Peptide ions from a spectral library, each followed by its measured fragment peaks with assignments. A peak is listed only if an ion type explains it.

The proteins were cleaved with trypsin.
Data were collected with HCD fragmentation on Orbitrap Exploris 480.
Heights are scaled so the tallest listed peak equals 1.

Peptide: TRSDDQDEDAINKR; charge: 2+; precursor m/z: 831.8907
175.120 [0.57] <y1>
460.219 [0.34] <b4>
575.245 [1.00] <b5>
601.384 [0.92] <y5>
716.407 [0.28] <y6>
818.342 [0.40] <b7>
822.885 [0.60] <p-H2O 2+>
823.382 [1.00] <p-NH3 2+>
845.460 [0.54] <y7>
1062.417 [0.79] <b9>
1088.531 [0.57] <y9>
1203.561 [0.31] <y10>
1405.634 [0.21] <y12>
Confidence: very high